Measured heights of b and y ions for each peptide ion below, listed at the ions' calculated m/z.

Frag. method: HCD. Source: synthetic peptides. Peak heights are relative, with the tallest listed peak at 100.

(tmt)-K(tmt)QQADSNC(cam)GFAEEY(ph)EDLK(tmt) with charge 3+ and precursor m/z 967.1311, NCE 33
'358.247','12' b2^2;
'376.276','98' y1;
'422.276','18' b3^2;
'489.360','76' y2;
'515.308','100' b5^2;
'553.254','11' y6^2;
'558.824','13' b6^2;
'604.387','24' y3;
'615.846','24' b7^2;
'695.861','40' b8^2;
'724.372','60' b9^2;
'733.429','13' y4;
'797.906','84' b10^2;
'833.425','60' b11^2;
'835.355','11' y11^2;
'897.946','40' b12^2;
'962.467','42' b13^2;
'976.459','19' y5;
'1206.017','15' b16^2;
'1230.684','14' b7;
'1305.581','26' y8;
'1509.671','17' y10

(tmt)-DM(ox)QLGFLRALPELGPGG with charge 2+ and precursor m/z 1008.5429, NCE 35
'133.061','1' y2;
'230.114','100' y3;
'287.135','58' y4;
'345.197','83' b1;
'400.219','21' y5;
'492.233','7' b2;
'603.829','8' b8^2;
'620.291','9' b3;
'626.314','52' y7;
'639.347','5' b9^2;
'695.889','9' b10^2;
'733.375','8' b4;
'739.398','5' y8;
'744.416','2' b11^2;
'762.930','25' y15^2;
'790.397','5' b5;
'808.937','27' b12^2;
'865.479','12' b13^2;
'893.990','13' b14^2;
'937.465','8' b6;
'942.516','1' b15^2;
'966.537','9' y10;
'971.027','3' b16^2;
'1050.549','3' b7;
'1079.621','8' y11;
'1226.689','6' y12;
'1283.711','27' y13;
'1390.771','4' b10;
'1396.795','13' y14;
'1524.853','13' y15;
'1671.889','2' y16;
'1786.972','1' b14

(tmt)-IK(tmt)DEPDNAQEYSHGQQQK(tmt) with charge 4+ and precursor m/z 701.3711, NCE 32
'376.276','80' y1;
'408.273','92' b3^2;
'472.794','94' b4^2;
'477.770','66' y6^2;
'504.334','58' y2;
'521.286','20' y7^2;
'578.834','68' b6^2;
'602.817','24' y8^2;
'632.393','44' y3;
'662.670','38' b13^3;
'671.374','40' b8^2;
'681.678','78' b14^3;
'724.364','60' b15^3;
'735.404','48' b9^2;
'760.451','20' y4;
'767.050','40' b16^3;
'799.925','74' b10^2;
'817.473','100' y5;
'823.908','38' y12^2;
'881.457','46' b11^2;
'924.973','74' b12^2;
'929.948','38' y14^2;
'994.469','42' y15^2

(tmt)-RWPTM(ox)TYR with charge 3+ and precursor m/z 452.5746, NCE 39
'175.119','100' y1;
'193.639','70' b1^2;
'220.119','1' y3^2;
'286.679','21' b2^2;
'335.205','5' b3^2;
'338.182','73' y2;
'385.729','23' b4^2;
'386.271','47' b1;
'392.687','3' y6^2;
'439.230','62' y3;
'459.247','10' b5^2;
'509.771','10' b6^2;
'572.351','2' b2;
'586.265','10' y4;
'591.302','3' b7^2;
'687.313','7' y5;
'770.451','1' b4;
'784.366','5' y6;
'970.445','1' y7

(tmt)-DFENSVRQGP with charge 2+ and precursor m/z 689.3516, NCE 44
'116.071','62' y1;
'173.092','44' y2;
'301.151','15' y3;
'345.197','100' b1;
'457.252','22' y4;
'492.266','36' b2;
'539.280','15' b7^2;
'556.320','11' y5;
'603.309','3' b8^2;
'621.308','61' b3;
'643.352','12' y6;
'735.351','53' b4;
'757.395','22' y7;
'822.383','50' b5;
'886.438','8' y8;
'921.452','13' b6;
'1033.506','34' y9